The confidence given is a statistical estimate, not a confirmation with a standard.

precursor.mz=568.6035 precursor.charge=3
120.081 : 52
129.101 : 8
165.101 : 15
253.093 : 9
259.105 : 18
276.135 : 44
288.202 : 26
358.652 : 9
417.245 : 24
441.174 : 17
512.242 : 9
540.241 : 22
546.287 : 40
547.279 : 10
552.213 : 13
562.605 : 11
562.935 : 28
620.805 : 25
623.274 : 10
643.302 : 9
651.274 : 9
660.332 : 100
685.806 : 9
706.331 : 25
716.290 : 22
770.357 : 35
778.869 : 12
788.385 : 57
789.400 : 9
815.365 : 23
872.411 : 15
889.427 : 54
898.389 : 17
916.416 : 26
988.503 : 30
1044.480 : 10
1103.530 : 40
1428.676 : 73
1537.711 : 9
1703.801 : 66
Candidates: {"FQTSHDVTQNEELR": 0.99}
Calculated monoisotopic mass: 1702.7911 Da; Precursor error: -1.4 ppm; Explained intensity: 88%; Bonds covered: 11 of 13; Precursor neutral mass: 1702.789 Da; Stretches of unproven order: T3-S4, L13-R14
Explained peaks: 120.08 = imm(F), 253.09 = int HD, 259.11 = b2-NH3+, 276.14 = b2+, 288.20 = y2+, 358.65 = b6++, 417.25 = y3+, 441.17 = int TSHD, 546.29 = y4+, 562.61 = prec-H2O+++, 562.94 = prec-NH3+++, 620.81 = y10++, 643.30 = y5-NH3+, 660.33 = y5+, 706.33 = y12-NH3++, 716.29 = b6+, 770.36 = y13-NH3++, 778.87 = y13++, 788.39 = y6+, 815.37 = b7+, 872.41 = y7-NH3+, 889.43 = y7+, 898.39 = b8-H2O+, 916.42 = b8+, 988.50 = y8+, 1044.48 = b9+, 1103.53 = y9+, 1428.68 = y12+, 1703.80 = prec+

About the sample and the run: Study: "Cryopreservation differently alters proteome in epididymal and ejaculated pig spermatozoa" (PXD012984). Organism(s): Sus scrofa domesticus. Conditions of this sample: material: spermatozoa. Peptides were produced with trypsin as the protease. Acquired on TripleTOF 5600.